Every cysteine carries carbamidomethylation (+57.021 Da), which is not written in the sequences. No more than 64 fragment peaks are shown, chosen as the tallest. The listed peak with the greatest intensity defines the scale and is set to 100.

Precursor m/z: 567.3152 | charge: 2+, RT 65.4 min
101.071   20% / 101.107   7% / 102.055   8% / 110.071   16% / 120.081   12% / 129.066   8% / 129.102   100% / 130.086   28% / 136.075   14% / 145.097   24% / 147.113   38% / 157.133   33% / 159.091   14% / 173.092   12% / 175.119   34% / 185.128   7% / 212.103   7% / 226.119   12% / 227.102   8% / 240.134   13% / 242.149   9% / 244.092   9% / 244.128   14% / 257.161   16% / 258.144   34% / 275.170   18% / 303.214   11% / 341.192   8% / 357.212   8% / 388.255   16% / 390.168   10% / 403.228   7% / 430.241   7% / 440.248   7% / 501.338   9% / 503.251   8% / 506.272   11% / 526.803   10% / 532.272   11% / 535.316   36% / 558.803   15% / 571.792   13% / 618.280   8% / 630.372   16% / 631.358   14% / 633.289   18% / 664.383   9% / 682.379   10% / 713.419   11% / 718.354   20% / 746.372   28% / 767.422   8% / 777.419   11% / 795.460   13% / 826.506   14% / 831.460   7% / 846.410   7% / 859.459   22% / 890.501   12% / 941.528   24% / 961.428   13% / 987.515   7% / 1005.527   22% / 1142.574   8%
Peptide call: KDIM(+15.99)ELLQK (0.99)
Mods: oxidation on M4 | Elemental formula: C49H88N12O16S | Intensity explained: 61% | Bonds covered: 7 of 8 | Species: Mus musculus | Observed mass: 1132.616 Da | Order taken from the database: M4-E5
Peak identities: 101.07 -> imm Q, 101.11 -> a1, 102.06 -> imm E, 129.10 -> y1-H2O, 130.09 -> y1-NH3, 147.11 -> y1, 226.12 -> b2-H2O, 227.10 -> b2-NH3, 244.13 -> b2, 257.16 -> y2-H2O, 258.14 -> y2-NH3, 275.17 -> y2, 357.21 -> b3, 388.26 -> y3, 390.17 -> internal IM(+15.99)E, 440.25 -> b4-CH4SO, 501.34 -> y4, 503.25 -> internal IM(+15.99)EL, 535.32 -> precursor-CH4SO++, 558.80 -> precursor-NH3++, 633.29 -> b5, 682.38 -> b6-CH4SO, 713.42 -> y6-CH4SO, 746.37 -> b6, 777.42 -> y6, 795.46 -> b7-CH4SO, 826.51 -> y7-CH4SO, 831.46 -> a7, 859.46 -> b7, 890.50 -> y7, 941.53 -> y8-CH4SO, 987.52 -> b8, 1005.53 -> y8

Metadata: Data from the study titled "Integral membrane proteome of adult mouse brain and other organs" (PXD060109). Source species: Mus musculus. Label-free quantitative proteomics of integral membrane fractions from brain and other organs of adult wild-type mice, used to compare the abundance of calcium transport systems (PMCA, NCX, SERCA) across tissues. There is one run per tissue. Sample details: genotype: wild type; material: kidney; extract: integral membrane fraction (carbonate-extracted); time: adult. Protease for the digest: trypsin.